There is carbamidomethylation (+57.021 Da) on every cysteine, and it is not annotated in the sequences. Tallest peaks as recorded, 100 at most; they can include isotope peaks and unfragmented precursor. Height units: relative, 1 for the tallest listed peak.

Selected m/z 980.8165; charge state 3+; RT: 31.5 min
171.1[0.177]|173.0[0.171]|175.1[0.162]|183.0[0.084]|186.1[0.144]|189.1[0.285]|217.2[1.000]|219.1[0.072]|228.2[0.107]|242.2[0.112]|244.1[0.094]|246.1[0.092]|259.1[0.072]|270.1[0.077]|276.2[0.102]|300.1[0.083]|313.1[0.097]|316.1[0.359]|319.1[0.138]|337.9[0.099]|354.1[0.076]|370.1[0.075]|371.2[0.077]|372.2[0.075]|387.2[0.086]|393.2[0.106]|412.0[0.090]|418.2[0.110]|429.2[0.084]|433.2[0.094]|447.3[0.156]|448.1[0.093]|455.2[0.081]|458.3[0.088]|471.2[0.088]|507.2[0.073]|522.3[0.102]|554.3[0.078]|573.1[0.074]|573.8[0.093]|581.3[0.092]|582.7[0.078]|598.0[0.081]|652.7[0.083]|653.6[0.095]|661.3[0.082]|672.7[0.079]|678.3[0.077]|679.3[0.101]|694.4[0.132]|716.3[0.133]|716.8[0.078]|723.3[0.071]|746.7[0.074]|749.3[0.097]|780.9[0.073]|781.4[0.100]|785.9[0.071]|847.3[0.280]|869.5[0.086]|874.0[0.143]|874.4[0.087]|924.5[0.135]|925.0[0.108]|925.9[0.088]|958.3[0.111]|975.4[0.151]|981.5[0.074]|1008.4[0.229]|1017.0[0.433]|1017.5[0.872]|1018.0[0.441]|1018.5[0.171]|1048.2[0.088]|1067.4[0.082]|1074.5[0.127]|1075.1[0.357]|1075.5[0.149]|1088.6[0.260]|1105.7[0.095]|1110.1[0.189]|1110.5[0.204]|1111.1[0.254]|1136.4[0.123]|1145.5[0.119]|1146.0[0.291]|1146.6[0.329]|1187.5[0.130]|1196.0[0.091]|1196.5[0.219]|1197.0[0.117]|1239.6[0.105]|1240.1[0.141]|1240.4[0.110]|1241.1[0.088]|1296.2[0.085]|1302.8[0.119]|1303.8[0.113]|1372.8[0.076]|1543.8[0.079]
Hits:
#1 SEVFSTAADGQTSVEINVLQGEREFAR: 0.99
Modifications: none
Formula: C125H198N36O46
Error: +0.5 ppm
Explained intensity: 37%
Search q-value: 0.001
Precursor neutral mass: 2939.428 Da
Stretches of unproven order: S1-E2, G10-Q11, E15-V18, L19-G21
Peak annotations: 175.1 [y1] | 246.1 [y2] | 393.2 [y3] | 522.3 [y4] | 678.3 [y5] | 1105.7 [y9] | 781.4 [y13++] | 554.3 [y14+++] | 874.0 [y15++] | 924.5 [y16++] | 1017.5 [y18++] | 1074.5 [y19++] | 1110.5 [y20++] | 1146.0 [y21++] | 1196.5 [y22++] | 1240.1 [y23++] | 217.2 [b2] | 316.1 [b3] | 1067.4 [b21++] | 228.2 [y2-H2O] | 661.3 [y5-NH3] | 1088.6 [y9-NH3] | 1543.8 [y13-NH3] | 1075.5 [b11-H2O] | 189.1 [a2]

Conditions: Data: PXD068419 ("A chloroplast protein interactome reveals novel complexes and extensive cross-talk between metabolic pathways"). This one is from Chlamydomonas reinhardtii. The sample: material: cells; genotype: expressing Venus-3xFLAG-tagged chloroplast protein; treatment: anti-FLAG affinity purification; medium: TP medium, air bubbling, 150 umol photons m-2 s-1 light; extract: FLAG pull-down eluate, in-gel tryptic digest. The proteins had been digested by trypsin. Acquired on Orbitrap Fusion Lumos. Fragments were measured at unit resolution, so match them within 0.5 m/z.